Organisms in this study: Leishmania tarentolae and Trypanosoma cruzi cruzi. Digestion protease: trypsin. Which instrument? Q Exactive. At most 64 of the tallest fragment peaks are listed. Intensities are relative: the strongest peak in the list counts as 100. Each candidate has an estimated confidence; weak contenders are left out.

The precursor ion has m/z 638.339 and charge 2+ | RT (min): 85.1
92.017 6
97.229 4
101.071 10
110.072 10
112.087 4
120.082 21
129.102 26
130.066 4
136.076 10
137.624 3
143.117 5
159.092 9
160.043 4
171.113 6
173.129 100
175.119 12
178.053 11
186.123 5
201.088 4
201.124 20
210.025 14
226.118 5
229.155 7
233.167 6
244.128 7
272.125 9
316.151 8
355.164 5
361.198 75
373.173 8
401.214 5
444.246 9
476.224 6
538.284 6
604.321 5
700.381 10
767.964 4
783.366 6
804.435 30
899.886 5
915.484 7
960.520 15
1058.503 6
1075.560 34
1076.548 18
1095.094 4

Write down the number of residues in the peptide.
The peptide is 11 residues long.

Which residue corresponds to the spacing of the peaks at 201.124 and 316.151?
A gap of 115.027 fits aspartate (D), residue mass 115.027.

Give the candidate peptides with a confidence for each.
TVDGVSLKDWR, probability 99%

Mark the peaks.
173.129 -> a2 | 361.198 -> y2 | 1075.560 -> y9 | 804.435 -> y6 | 201.124 -> b2 | 960.520 -> y8 | 175.119 -> y1 | 700.381 -> y5-NH3 | 159.092 -> immonium W | 272.125 -> VDG internal | 444.246 -> SLKD internal | 316.151 -> b3 | 373.173 -> b4 | 244.128 -> KD internal | 915.484 -> b9 | 476.224 -> y3 | 538.284 -> y9++ | 355.164 -> b4-H2O | 604.321 -> y4 | 112.087 -> immonium R-NH3